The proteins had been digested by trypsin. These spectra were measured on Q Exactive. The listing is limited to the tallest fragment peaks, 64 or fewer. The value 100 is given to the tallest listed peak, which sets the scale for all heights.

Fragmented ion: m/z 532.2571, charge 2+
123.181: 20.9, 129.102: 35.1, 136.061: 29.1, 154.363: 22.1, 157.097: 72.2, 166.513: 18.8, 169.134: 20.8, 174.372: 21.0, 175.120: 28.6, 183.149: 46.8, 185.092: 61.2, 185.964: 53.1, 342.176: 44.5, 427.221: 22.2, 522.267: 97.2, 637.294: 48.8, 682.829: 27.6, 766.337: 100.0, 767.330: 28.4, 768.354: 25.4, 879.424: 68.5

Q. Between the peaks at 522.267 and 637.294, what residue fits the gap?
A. Delta = 115.027; match: aspartate (D) (residue mass 115.027).

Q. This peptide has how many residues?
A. It contains 9 residues.

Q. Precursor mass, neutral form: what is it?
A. Neutral mass: 1062.500 Da; formula: (m/z − 1.00728) × 2.

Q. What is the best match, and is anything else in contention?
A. SPLEDYPSR
Confidence: firm

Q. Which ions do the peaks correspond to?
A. 175.120 [y1] | 522.267 [y4] | 637.294 [y5] | 766.337 [y6] | 879.424 [y7] | 185.092 [b2] | 427.221 [b4] | 342.176 [y3-NH3] | 157.097 [a2]

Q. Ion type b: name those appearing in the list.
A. b2 and b4.

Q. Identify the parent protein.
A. Amidase, putative (AFUA_5G10490, Q4WV20, Aspergillus fumigatus), residues 461 to 469.